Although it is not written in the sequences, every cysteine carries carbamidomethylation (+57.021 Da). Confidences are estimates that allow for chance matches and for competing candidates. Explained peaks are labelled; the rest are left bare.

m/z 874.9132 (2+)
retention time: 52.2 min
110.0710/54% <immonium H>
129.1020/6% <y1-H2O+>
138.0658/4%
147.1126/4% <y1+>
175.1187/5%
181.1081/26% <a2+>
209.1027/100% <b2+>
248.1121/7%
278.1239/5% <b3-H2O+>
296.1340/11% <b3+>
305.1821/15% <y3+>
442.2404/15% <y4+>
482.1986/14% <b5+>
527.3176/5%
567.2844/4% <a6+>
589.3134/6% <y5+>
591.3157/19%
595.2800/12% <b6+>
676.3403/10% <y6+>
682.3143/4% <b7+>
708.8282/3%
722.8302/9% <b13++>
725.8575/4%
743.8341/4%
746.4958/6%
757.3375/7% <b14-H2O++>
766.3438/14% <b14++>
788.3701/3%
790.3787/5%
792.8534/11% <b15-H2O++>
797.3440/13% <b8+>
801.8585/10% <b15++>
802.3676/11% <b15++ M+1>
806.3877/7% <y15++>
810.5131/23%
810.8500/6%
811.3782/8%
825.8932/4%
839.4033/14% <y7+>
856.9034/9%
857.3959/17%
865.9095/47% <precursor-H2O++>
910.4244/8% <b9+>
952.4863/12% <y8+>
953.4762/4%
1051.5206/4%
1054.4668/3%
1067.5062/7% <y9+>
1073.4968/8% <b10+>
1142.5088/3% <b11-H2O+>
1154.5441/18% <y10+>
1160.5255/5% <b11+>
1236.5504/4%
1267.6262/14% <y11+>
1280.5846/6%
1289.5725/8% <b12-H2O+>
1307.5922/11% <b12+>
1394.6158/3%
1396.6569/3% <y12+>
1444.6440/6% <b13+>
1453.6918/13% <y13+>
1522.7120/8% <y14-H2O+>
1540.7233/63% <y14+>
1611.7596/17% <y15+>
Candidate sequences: {"HASGELSDIYSFHSAK": 0.99}
Calculated mass: 1747.8166 Da
Mass error: -2.7 ppm
Cleavages seen: 15 of 15
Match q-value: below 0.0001
Neutral mass: 1747.812 Da

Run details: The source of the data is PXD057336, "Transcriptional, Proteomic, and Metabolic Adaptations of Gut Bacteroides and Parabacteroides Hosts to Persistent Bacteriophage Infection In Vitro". Digested with trypsin. The spectra come from Orbitrap Exploris 480, and fragmentation was by HCD.